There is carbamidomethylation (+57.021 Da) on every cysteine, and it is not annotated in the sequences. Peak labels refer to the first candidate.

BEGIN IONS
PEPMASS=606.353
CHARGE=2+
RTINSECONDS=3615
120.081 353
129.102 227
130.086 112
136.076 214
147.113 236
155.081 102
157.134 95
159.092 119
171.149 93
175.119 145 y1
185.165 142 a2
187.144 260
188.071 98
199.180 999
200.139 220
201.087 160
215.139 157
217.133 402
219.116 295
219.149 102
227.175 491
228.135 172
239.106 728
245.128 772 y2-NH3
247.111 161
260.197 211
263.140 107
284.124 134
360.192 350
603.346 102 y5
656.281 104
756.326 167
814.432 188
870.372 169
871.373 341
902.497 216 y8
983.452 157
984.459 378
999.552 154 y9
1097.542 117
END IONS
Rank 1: VLPGEIVEISR, moderate, 75%

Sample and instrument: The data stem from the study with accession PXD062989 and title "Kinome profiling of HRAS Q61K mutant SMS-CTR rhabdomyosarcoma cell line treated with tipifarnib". Taxonomy: Homo sapiens. Study of adaptive kinome responses to the farnesyltransferase inhibitor tipifarnib in an HRAS Q61K mutant fusion-negative rhabdomyosarcoma cell line. Cells were exposed to 100 nM tipifarnib for 24 or 48 hours, and active kinases were captured by multiplexed kinase inhibitor beads for LC-MS profiling. The sample: strain: SMS-CTR; material: rhabdomyosarcoma cell line; genotype: HRAS Q61K mutant; extract: multiplexed kinase inhibitor bead enrichment. Cleavage enzyme: trypsin. For these measurements the instrument was Q Exactive HF and fragmentation was done by HCD.